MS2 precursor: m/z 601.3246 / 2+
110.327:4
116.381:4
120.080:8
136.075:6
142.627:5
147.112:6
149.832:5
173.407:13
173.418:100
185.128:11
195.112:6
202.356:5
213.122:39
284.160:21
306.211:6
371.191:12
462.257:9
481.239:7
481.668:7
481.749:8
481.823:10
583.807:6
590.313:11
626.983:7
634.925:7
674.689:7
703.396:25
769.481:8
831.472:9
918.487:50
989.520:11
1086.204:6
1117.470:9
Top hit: [Formyl]-ALASQLQDSLK
Confidence: probable
Modified residues: formylation on the N-terminus; Formula: C51H88N14O19; Intensity explained: 46%; Cleavages seen: 7 of 10; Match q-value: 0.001; From protein: Vinculin (Vcl, Q64727); Protein positions: 571-581; Species: Mus musculus; Measured neutral mass: 1200.635 Da; Residues whose order the peaks leave open: A1-L2, D8-L10
Interpreted peaks: 147.112 (y1); 462.257 (y4); 590.313 (y5); 703.396 (y6); 918.487 (y8); 989.520 (y9); 213.122 (b2); 284.160 (b3); 371.191 (b4); 195.112 (b2-H2O); 481.239 (b5-H2O); 185.128 (a2)

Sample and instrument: The sample comes from Mus musculus. Digested with trypsin. The measurements were made on Orbitrap Fusion.